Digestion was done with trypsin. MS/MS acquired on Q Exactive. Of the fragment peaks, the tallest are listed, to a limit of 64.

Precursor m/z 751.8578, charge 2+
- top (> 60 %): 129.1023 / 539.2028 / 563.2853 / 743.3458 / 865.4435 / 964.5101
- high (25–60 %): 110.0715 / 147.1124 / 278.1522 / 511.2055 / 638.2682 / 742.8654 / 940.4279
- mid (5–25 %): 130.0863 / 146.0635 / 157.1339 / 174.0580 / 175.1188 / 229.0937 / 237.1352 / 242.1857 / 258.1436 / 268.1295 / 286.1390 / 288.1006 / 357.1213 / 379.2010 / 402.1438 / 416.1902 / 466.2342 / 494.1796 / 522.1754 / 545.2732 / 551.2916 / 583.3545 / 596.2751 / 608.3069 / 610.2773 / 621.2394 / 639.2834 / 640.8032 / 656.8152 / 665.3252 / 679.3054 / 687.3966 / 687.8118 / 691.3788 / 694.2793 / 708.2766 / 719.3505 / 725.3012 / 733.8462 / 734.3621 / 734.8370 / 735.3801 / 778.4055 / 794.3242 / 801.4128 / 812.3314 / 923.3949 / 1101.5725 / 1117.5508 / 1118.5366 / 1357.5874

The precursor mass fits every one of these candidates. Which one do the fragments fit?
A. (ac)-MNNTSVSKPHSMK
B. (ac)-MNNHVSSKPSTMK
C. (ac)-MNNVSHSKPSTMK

B fits best.

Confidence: very high, 99%
What each peak is: 110.0715 is imm(H) | 129.1023 is y1-H2O | 130.0863 is y1-NH3 | 146.0635 is a1 | 147.1124 is y1 | 174.0580 is b1 | 229.0937 is internal-NN | 237.1352 is internal-HV | 268.1295 is internal-PST-H2O | 278.1522 is y2 | 286.1390 is internal-PST | 288.1006 is b2 | 379.2010 is y3 | 402.1438 is b3 | 466.2342 is y4 | 511.2055 is a4 | 522.1754 is b4-NH3 | 539.2028 is b4 | 545.2732 is y5-H2O | 551.2916 is y10++ | 563.2853 is y5 | 608.3069 is y11++ | 610.2773 is a5 | 621.2394 is b5-NH3 | 638.2682 is b5 | 656.8152 is y12-NH3++ | 665.3252 is y12++ | 691.3788 is y6 | 708.2766 is b6-NH3 | 725.3012 is b6 | 743.3458 is parent-NH3++ | 778.4055 is y7 | 794.3242 is b7-H2O | 812.3314 is b7 | 865.4435 is y8 | 923.3949 is b8-NH3 | 940.4279 is b8 | 964.5101 is y9 | 1101.5725 is y10